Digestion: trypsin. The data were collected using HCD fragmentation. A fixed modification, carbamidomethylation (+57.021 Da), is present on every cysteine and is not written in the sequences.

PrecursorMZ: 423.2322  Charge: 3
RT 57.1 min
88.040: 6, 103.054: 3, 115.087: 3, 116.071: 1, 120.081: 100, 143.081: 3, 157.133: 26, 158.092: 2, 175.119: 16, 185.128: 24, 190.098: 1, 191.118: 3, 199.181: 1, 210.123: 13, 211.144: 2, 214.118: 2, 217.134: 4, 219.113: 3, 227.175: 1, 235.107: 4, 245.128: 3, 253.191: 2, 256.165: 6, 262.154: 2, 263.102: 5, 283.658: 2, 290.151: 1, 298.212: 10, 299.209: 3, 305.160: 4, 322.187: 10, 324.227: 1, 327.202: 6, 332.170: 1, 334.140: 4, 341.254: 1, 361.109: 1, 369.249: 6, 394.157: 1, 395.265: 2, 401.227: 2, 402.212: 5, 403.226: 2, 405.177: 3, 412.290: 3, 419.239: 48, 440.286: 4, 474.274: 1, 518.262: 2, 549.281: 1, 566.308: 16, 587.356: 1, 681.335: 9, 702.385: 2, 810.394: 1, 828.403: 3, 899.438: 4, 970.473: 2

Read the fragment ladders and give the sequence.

Converting the precursor at m/z 423.2322 (3+) to neutral mass gives 1266.675 Da.

y series (read from the C-terminus; start 19.018, water plus a proton):
y1 175.119: +156.101 = R
y2 322.187: +147.068 = F
y3 419.239: +97.052 = P
y4 566.308: +147.069 = F
y5 681.335: +115.027 = D
y6 828.403: +147.068 = F
y7 899.438: +71.035 = A
y8 970.473: +71.035 = A
MH+ minus the last y ion: 297.21 = an open gap

b ladder as read from the N-terminus, with a proton (1.007) as the base:
b2 185.128: +184.121 = a gap consistent with A + L/I
b3 298.212: +113.084 = L/I
b4 369.249: +71.037 = A
b5 440.286: +71.037 = A
b6 587.356: +147.070 = F
b7 702.385: +115.029 = D

Result: <gap 184.121>LAAFDFPFR, incomplete where a mass is shown. L = Leu or Ile.

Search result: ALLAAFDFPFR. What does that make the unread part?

184.121: AL, 184.121 by calculation
Calculated mass 1266.676 Da; observed 1266.675 Da.

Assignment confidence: confident, 99%
Fragment ions:
175.119  y1
322.187  y2
419.239  y3
210.123  y3++
566.308  y4
283.658  y4++
681.335  y5
828.403  y6
899.438  y7
970.473  y8
185.128  b2
298.212  b3
369.249  b4
440.286  b5
587.356  b6
702.385  b7
158.092  y1-NH3
305.160  y2-NH3
401.227  y3-H2O
402.212  y3-NH3
549.281  y4-NH3
810.394  y6-H2O
157.133  a2
341.254  a4
412.290  a5
115.087  int. AA-CO
143.081  int. AA
191.118  int. AF-CO
199.181  int. LL-CO
217.134  int. FP-CO
219.113  int. AF
227.175  int. LL
235.107  int. FD-CO
245.128  int. FP
256.165  int. LAA
263.102  int. FD
290.151  int. AAF
334.140  int. AFD
405.177  int. AAFD
88.040  immonium D
120.081  immonium F